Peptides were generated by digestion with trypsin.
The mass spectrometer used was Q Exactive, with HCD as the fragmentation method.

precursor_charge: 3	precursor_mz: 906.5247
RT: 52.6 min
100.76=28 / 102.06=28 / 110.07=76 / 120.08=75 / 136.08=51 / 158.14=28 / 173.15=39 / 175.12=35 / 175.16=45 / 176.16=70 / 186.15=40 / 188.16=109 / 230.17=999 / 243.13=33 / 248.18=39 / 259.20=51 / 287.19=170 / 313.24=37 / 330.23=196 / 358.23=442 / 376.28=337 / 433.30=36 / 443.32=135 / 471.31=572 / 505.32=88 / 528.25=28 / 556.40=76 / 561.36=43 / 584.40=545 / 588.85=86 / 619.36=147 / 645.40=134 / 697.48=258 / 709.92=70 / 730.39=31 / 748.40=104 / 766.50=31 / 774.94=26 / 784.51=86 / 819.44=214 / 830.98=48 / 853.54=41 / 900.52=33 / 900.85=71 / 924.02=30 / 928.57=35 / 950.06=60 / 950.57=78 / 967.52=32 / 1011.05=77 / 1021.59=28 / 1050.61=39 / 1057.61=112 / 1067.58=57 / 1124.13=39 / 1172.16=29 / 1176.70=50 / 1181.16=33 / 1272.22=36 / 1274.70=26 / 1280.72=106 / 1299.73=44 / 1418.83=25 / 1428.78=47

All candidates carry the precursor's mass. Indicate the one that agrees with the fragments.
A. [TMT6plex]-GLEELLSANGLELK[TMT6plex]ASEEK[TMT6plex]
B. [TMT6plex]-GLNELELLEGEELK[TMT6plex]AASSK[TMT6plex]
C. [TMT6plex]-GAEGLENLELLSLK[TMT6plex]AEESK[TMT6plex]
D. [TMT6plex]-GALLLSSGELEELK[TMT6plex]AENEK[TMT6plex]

D
Count the b and y ions that match: 3 for A, 2 for B, 3 for C and 27 for D.

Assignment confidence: 99%
Annotation:
  102.06 immonium E
  230.17 cleaved tag
  243.13 int EL
  259.20 a1
  287.19 b1
  330.23 a2
  358.23 b2
  376.28 y1
  443.32 a3
  471.31 b3
  505.32 y2
  556.40 a4
  584.40 b4
  588.85 y6++
  619.36 y3
  645.40 y7++
  697.48 b5
  709.92 y8++
  730.39 y4-H2O
  748.40 y4
  766.50 b6-H2O
  784.51 b6
  819.44 y5
  830.98 y10++
  853.54 b7-H2O
  900.52 precursor-H2O+++
  900.85 precursor-NH3+++
  924.02 y12++
  928.57 b8
  950.06 b14++
  950.57 b14++ isotope
  967.52 y13++
  1011.05 y14++
  1057.61 b9
  1067.58 y15++
  1124.13 y16++
  1172.16 y17-NH3++
  1176.70 y6
  1299.73 b11
  1418.83 y8
  1428.78 b12